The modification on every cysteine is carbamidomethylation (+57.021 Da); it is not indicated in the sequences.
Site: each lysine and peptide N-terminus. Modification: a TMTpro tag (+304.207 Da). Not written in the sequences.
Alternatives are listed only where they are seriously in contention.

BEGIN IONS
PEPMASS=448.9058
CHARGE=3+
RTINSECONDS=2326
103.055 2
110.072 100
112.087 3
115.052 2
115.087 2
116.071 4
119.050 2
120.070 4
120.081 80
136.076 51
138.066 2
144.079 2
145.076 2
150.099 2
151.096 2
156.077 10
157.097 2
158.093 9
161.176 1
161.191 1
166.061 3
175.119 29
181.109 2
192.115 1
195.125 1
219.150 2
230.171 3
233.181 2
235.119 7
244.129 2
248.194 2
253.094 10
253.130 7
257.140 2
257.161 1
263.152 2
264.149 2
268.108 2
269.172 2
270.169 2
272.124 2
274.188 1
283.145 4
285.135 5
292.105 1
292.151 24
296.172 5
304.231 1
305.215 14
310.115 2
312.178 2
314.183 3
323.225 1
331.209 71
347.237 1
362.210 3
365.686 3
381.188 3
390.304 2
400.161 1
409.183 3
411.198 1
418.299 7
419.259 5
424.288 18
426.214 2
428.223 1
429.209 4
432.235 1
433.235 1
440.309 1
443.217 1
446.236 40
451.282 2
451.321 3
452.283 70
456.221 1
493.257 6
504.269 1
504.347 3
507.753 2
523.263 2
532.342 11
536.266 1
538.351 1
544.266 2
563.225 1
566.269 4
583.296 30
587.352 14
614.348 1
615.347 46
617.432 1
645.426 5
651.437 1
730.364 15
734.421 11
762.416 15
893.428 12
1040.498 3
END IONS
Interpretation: FYFHDGVR, probability 99%
Elemental formula: C58[13C]7H90N14[15N]2O15
Mass error: +0.6 ppm
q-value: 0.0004
Observed mass: 1343.696 Da
Stretches of unproven order: none
Fragment ions: 110.07: H immonium, 112.09: R-NH3 immonium, 120.08: F immonium, 136.08: Y immonium, 157.10: internal-GV, 158.09: y1-NH3, 175.12: y1, 253.09: internal-HD, 257.14: internal-FH-CO, 257.16: y2-NH3, 272.12: internal-DGV, 274.19: y2, 283.15: y5-H2O 2+, 285.14: internal-FH, 292.15: y5 2+, 305.22: tag ion, 310.12: internal-HDG, 314.18: y3-NH3, 331.21: y3, 365.69: y6 2+, 400.16: internal-FHD, 409.18: internal-HDGV, 424.29: a1, 428.22: y4-H2O, 429.21: y4-NH3, 446.24: y4, 452.28: b1, 507.75: b5 2+, 536.27: b6 2+, 563.23: internal-YFHD, 566.27: y5-NH3, 583.30: y5, 587.35: a2, 615.35: b2, 730.36: y6, 734.42: a3, 762.42: b3, 893.43: y7

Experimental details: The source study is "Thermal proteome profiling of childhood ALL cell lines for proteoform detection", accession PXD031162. The sample was obtained from Homo sapiens. Recorded for this sample: material: cells; health: childhood B cell precursor acute lymphoblastic leukemia; extract: soluble protein after heat treatment; fraction: 55. The enzyme used for digestion was trypsin. Data were collected with HCD fragmentation on Q Exactive HF.